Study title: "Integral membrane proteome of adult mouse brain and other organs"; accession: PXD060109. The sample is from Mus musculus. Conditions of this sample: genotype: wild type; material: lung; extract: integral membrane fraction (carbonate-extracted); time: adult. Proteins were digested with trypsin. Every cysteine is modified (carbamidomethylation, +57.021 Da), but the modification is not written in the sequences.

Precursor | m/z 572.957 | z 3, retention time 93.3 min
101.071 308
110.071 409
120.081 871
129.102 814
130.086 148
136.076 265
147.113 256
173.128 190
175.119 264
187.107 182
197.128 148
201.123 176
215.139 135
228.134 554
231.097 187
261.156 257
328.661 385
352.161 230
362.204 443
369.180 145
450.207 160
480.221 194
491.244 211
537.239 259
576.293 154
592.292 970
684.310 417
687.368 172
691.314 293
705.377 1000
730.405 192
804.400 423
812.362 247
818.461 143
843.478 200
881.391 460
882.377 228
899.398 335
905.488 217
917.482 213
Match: DVHQGFQSLLTETNK
Confidence in the match: 0.99
Monoisotopic mass: 1715.8479 Da; Bond coverage: 12 of 14; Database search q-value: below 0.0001; Source protein: NK13 (Serpinb6b, O08804); Location: 69-83; Organism: Mus musculus; Neutral mass: 1715.849 Da
Peak annotations: 101.07 immonium Q, 110.07 immonium H, 120.08 immonium F, 129.10 y1-H2O, 130.09 y1-NH3, 147.11 y1, 173.13 int. SL-CO, 187.11 a2, 197.13 int. LT-H2O, 201.12 int. SL, 215.14 int. LT, 231.10 int. TE, 261.16 y2, 352.16 b3, 362.20 y3, 450.21 b8^2, 480.22 b4, 491.24 y4, 537.24 b5, 592.29 y5, 684.31 b6, 687.37 y6-H2O, 705.38 y6, 812.36 b7, 818.46 y7, 881.39 b8-H2O, 882.38 b8-NH3, 899.40 b8, 905.49 y8